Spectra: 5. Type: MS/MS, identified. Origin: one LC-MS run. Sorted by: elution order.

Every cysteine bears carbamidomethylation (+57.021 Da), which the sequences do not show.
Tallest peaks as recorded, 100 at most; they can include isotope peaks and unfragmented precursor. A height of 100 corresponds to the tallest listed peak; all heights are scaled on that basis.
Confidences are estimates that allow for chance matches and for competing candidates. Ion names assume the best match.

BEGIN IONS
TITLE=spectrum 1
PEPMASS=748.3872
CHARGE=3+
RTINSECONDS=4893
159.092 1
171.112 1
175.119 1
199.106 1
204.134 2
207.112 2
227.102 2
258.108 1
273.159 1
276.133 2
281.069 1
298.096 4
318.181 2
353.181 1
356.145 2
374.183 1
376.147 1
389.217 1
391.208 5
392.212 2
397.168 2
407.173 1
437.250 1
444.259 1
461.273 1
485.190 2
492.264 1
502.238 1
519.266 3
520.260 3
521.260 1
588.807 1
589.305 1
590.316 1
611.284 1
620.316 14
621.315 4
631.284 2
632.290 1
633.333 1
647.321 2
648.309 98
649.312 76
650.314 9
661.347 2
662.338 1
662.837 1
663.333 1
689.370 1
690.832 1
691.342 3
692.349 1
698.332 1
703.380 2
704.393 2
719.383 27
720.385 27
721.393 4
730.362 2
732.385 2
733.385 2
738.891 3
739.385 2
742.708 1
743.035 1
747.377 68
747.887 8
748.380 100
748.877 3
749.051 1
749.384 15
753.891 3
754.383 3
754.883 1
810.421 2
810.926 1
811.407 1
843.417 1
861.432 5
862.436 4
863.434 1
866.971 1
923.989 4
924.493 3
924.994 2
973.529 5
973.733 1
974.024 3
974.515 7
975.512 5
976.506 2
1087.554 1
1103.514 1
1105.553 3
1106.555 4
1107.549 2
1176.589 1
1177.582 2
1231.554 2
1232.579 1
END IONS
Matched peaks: y1 175.119, b2 298.096, b3 397.168, y3 437.250, y10-NH3++ 647.321, y5-NH3 691.342, y5-NH3 iso1 692.349, prec-NH3+++ 742.708, prec+++ 748.380, y12++ 753.891, y13++ 810.421, y13++ iso1 810.926, y14++ 866.971, y15++ 923.989, y15++ iso1 924.493, y15++ iso2 924.994, y16++ 973.529, y16++ iso1 974.024
Peptide candidates:
#1 CHVNLIPVNYVPERDYVR [very likely]
Likely also present: IGFAMIEAAEKEGK/2 at m/z 747.39, with b2 171.112, y2 204.134, b3 318.181, b4 389.217, y4 461.273, b5 520.260, y5 590.316, y6 661.347, y7 732.385, y8 861.432, y9 974.515, y10 1105.553, y11 1176.589

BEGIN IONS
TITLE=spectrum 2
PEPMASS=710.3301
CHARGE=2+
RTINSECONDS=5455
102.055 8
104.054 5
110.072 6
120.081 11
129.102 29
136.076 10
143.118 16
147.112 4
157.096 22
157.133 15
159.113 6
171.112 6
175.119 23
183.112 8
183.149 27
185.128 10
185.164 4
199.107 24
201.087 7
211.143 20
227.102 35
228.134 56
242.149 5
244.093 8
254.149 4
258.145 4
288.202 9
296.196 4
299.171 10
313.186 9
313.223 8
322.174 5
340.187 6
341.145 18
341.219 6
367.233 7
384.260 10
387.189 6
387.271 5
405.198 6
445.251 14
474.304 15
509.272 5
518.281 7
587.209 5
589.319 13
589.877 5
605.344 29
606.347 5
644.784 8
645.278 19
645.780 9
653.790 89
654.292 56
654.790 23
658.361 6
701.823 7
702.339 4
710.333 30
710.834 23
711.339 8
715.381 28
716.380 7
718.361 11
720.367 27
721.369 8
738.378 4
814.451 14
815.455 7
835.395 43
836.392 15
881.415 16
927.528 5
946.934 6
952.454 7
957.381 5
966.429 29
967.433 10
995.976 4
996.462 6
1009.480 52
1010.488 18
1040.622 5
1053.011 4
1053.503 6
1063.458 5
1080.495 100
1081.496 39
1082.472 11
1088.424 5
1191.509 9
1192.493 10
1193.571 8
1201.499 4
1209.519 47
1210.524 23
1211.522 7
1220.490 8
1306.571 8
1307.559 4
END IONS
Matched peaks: imm. E 102.055, imm. M 104.054, y1 175.119, a2 183.149, internal PE-CO 199.107, b2 211.143, internal PE 227.102, internal EN 244.093, y2 288.202, b3-H2O 322.174, b3 340.187, internal PEN 341.145, y3 387.271, y4 474.304, internal PENMD 587.209, y5 605.344, y5 iso1 606.347, y11-H2O++ 644.784, y11-NH3++ 645.278, y11-NH3++ iso1 645.780, y11++ 653.790, y11++ iso1 654.292, y11++ iso2 654.790, prec-NH3++ 701.823, prec++ 710.333, prec++ iso1 710.834, prec++ iso2 711.339, y6 720.367, y6 iso1 721.369, y7 835.395, y7 iso1 836.392, y8 966.429, y8 iso1 967.433, y9-NH3 1063.458, y10-H2O 1191.509, y10-NH3 1192.493, y10 1209.519, y10 iso1 1210.524, y10 iso2 1211.522, y11 1306.571
Peptide candidates:
#1 LPENMDDMSVLR [very likely]
Likely also present: GVALAGAYEALEEK/2 at m/z 710.87, with y1 147.112, b2 157.096, b3 228.134, b4 341.219, y3 405.198, y4 518.281, y5 589.319, y6 718.361, y8 952.454, y9 1009.480

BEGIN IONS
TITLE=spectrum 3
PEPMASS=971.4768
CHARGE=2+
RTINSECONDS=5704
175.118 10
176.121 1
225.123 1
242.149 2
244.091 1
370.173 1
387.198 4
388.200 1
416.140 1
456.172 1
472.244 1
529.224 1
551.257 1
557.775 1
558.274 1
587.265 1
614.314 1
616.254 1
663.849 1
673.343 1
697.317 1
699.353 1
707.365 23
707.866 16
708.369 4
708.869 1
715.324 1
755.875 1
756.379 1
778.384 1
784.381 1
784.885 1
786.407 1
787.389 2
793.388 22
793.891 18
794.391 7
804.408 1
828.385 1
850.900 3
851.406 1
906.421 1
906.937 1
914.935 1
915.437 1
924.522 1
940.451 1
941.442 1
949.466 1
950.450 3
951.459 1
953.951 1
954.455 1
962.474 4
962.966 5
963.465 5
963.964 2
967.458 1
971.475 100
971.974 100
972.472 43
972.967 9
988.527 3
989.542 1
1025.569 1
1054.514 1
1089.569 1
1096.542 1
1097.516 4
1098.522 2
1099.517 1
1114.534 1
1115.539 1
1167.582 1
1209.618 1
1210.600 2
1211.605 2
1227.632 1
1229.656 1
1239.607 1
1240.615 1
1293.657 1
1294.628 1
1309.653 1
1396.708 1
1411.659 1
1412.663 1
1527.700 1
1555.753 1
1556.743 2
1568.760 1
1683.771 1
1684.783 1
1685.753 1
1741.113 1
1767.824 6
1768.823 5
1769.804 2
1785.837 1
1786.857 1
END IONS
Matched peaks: y1 175.118, y1 iso1 176.121, b2-NH3 225.123, b2 242.149, internal QD 244.091, y3-NH3 370.173, y3 387.198, y3 iso1 388.200, internal QDGD 416.140, b5 529.224, y8++ 557.775, y8++ iso1 558.274, y9++ 614.314, b6 616.254, y10++ 663.849, y5-NH3 673.343, b7-H2O 697.317, y11++ 707.365, y11++ iso1 707.866, y11++ iso2 708.369, y11++ iso3 708.869, b7 715.324, y12-H2O++ 755.875, y12-H2O++ iso1 756.379, b13++ 778.384, y13-H2O++ 784.381, y13-NH3++ 784.885, y6-H2O 786.407, y6-NH3 787.389, y13++ 793.388, y13++ iso1 793.891, y13++ iso2 794.391, y6 804.408, y14++ 850.900, y14++ iso1 851.406, y15-NH3++ 906.421, y15++ 914.935, y15++ iso1 915.437, y7-H2O 949.466, y7-NH3 950.450, y7-NH3 iso1 951.459, prec-H2O++ 962.474, prec-NH3++ 962.966, prec-NH3++ iso1 963.465, prec-NH3++ iso2 963.964, prec++ 971.475, prec++ iso1 971.974, prec++ iso2 972.472, prec++ iso3 972.967, y8-NH3 1097.516, y8-NH3 iso1 1098.522, y8-NH3 iso2 1099.517, y8 1114.534, y8 iso1 1115.539, y9-H2O 1209.618, y9-NH3 1210.600, y9-NH3 iso1 1211.605, y9 1227.632, y10-NH3 1309.653, y11-NH3 1396.708, b13 1555.753, y13-NH3 1568.760, y14-NH3 1683.771, y14-NH3 iso1 1684.783, b15 1767.824, b15 iso1 1768.823
Peptide candidates:
#1 IQDGDSVIFYNFRPDR [near certain]

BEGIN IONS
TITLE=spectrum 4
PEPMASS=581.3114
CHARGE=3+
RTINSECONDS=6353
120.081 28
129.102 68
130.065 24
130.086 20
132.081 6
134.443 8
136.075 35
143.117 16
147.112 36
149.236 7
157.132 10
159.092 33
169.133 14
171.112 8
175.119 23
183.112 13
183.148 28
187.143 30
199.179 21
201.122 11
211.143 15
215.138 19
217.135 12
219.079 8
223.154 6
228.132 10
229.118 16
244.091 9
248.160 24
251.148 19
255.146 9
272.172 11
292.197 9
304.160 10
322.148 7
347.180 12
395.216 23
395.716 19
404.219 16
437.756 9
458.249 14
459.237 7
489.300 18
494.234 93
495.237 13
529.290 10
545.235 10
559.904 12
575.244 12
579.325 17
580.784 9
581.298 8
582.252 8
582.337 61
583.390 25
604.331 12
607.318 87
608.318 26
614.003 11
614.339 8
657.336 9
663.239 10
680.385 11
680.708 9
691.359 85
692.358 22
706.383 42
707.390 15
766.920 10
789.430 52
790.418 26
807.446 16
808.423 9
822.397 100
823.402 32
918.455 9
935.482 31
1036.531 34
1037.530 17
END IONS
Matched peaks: y1-H2O 129.102, y1-NH3 130.086, y1 147.112, internal VT-H2O 183.112, internal TL-CO 187.143, internal VT 201.122, internal TL 215.138, internal MS 219.079, a2 223.154, internal LN 228.132, internal NE 244.091, y2 248.160, b2 251.148, b5++ 304.160, b3-H2O 347.180, b7-H2O++ 395.216, b7-H2O++ iso1 395.716, b7++ 404.219, y8-H2O++ 459.237, y4 489.300, b4 494.234, b4 iso1 495.237, a5 579.325, y5 604.331, b5 607.318, b5 iso1 608.318, y6 691.359, y6 iso1 692.358, b6 706.383, b6 iso1 707.390, b7-H2O 789.430, y7 822.397, y7 iso1 823.402, y8-NH3 918.455, y8 935.482, y9 1036.531, y9 iso1 1037.530
Peptide candidates:
#1 HLNEIVTLMSDQLTK [near certain]

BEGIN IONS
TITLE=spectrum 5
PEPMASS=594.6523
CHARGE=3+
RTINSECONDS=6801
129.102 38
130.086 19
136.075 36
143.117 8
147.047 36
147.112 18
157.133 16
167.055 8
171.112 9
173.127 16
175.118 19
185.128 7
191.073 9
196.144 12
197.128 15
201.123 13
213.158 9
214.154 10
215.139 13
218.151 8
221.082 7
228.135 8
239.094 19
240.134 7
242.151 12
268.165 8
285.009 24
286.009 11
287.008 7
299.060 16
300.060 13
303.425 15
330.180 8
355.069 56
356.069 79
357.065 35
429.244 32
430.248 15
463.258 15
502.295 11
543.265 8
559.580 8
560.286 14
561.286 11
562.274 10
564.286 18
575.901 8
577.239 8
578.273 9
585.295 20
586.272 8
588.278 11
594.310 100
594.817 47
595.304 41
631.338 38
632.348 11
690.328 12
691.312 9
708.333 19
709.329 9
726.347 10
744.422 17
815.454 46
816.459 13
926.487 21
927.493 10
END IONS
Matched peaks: y1-H2O 129.102, y1-NH3 130.086, imm. Y 136.075, y1 147.112, a2 214.154, b2 242.151, y8-H2O++ 463.258, y4 502.295, y5 631.338, b6-H2O 708.333, b6 726.347, y6 744.422, y7 815.454, y7 iso1 816.459, y8-NH3 926.487, y8-NH3 iso1 927.493
Peptide candidates:
#1 QLYSFSIQAIEQNLK [near certain]

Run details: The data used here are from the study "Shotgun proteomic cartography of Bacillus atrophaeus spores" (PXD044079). The material is from Bacillus atrophaeus ATCC 9372. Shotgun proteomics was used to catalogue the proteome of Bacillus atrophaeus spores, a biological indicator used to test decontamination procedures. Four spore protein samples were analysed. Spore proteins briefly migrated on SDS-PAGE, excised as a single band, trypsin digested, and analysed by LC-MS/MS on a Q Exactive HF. Sample details: strain: ATCC 9372; material: spores; extract: SDS-PAGE single band, trypsin digest. Proteins were proteolysed with trypsin. Analysis was carried out on Q Exactive HF.